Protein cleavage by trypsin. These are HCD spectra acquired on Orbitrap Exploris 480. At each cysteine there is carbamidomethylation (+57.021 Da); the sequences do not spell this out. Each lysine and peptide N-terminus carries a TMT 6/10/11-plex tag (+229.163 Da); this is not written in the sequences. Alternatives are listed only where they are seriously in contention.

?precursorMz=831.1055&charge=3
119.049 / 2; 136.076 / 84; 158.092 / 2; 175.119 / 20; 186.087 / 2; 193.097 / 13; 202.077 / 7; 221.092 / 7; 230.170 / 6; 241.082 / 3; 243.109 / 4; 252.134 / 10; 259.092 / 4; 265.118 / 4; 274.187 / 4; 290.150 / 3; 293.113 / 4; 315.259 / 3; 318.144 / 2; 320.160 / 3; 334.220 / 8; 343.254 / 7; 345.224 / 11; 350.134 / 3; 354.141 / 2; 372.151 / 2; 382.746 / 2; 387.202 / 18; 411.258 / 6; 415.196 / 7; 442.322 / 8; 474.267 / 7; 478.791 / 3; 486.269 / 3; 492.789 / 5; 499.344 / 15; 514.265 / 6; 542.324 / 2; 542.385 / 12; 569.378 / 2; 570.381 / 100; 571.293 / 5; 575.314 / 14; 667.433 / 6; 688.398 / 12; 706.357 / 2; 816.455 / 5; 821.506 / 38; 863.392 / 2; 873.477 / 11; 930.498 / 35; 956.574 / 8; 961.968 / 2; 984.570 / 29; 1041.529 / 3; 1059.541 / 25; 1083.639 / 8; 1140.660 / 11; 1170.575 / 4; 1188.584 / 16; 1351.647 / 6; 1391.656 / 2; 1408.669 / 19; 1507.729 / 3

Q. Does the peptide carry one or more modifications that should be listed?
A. Modifications to report: none.

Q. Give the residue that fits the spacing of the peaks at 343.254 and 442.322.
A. Spacing 99.068 -> valine (V), residue mass 99.068.

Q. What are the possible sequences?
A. LVGAPPGYVGYEEGGQLTEAVR (confident, 99%)

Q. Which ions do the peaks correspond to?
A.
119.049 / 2 unknown; 136.076 / 84 immonium Y; 158.092 / 2 y_1-NH3; 175.119 / 20 y_1; 186.087 / 2 internal GQ; 193.097 / 13 internal GY-CO; 202.077 / 7 unknown; 221.092 / 7 internal GY; 230.170 / 6 cleaved tag; 241.082 / 3 internal EE-H2O; 243.109 / 4 internal GGQ; 252.134 / 10 internal PPG; 259.092 / 4 internal EE; 265.118 / 4 internal YE-CO; 274.187 / 4 y_2; 290.150 / 3 unknown; 293.113 / 4 internal YE; 315.259 / 3 a_1; 318.144 / 2 internal PGY; 320.160 / 3 internal GYV; 334.220 / 8 unknown; 343.254 / 7 b_1; 345.224 / 11 y_3; 350.134 / 3 internal GYE; 354.141 / 2 unknown; 372.151 / 2 internal EGGQ; 382.746 / 2 unknown; 387.202 / 18 unknown; 411.258 / 6 unknown; 415.196 / 7 internal PPGY; 442.322 / 8 b_2; 474.267 / 7 y_4; 478.791 / 3 unknown; 486.269 / 3 unknown; 492.789 / 5 unknown; 499.344 / 15 b_3; 514.265 / 6 internal PPGYV; 542.324 / 2 unknown; 542.385 / 12 a_4; 569.378 / 2 unknown; 570.381 / 100 b_4; 571.293 / 5 unknown; 575.314 / 14 y_5; 667.433 / 6 b_5; 688.398 / 12 y_6; 706.357 / 2 unknown; 816.455 / 5 y_7; 821.506 / 38 b_7; 863.392 / 2 unknown; 873.477 / 11 y_8; 930.498 / 35 y_9; 956.574 / 8 a_8; 961.968 / 2 unknown; 984.570 / 29 b_8; 1041.529 / 3 y_10-H2O; 1059.541 / 25 y_10; 1083.639 / 8 b_9; 1140.660 / 11 b_10; 1170.575 / 4 y_11-H2O; 1188.584 / 16 y_11; 1351.647 / 6 y_12; 1391.656 / 2 unknown; 1408.669 / 19 y_13; 1507.729 / 3 y_14

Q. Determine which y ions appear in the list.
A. y1, y2, y3, y4, y5, y6, y7, y8, y9, y10, y11, y12, y13 and y14.

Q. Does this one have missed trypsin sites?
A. Missed cleavages: none.

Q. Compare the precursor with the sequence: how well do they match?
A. The theoretical value, m/z 831.1059, yields a relative error of -0.4 ppm.

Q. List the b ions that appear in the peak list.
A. b1, b2, b3, b4, b5, b7, b8, b9 and b10.